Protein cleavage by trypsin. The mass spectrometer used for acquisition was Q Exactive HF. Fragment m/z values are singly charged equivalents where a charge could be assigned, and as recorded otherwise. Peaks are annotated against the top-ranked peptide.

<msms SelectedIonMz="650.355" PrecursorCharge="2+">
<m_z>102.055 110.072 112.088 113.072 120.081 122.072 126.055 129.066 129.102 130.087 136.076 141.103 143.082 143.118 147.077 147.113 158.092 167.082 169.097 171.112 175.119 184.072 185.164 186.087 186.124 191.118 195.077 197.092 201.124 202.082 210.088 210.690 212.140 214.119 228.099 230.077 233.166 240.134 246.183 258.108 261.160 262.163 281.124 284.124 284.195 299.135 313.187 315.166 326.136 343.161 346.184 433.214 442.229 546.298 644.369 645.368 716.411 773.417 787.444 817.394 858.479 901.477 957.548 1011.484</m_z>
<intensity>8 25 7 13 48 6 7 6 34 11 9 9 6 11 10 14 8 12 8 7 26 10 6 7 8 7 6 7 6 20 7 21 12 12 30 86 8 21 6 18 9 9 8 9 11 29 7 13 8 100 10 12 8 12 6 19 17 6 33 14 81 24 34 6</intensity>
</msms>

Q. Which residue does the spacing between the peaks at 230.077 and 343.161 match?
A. The gap equals 113.084 and corresponds to leucine or isoleucine (L/I), which has a residue mass of 113.084.

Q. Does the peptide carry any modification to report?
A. No, nothing to report.

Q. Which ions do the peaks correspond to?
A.
  175.119 y1 +R
  346.184 y3 +GN
  433.214 y4 +S
  546.298 y5 +L
  645.368 y6 +V
  716.411 y7 +A
  787.444 y8 +A
  858.479 y9 +A
  957.548 y10 +V
  230.077 b2 +ND
  343.161 b3 +L
  442.229 b4 +V
  158.092 y1-NH3
  326.136 b3-NH3
  202.082 a2
  315.166 a3
  143.082 int(AA)
  143.118 int(VA-CO)
  171.112 int(VA)
  201.124 int(LS)
  214.119 int(AAA)
  284.195 int(LVA)
  313.187 int(VAAA)
  112.088 immonium R-NH3

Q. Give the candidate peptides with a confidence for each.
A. NDLVAAAVLSGNR, very strong, 99%

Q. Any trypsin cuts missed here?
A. There are none.

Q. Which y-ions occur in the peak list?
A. y1, y3, y4, y5, y6, y7, y8, y9 and y10.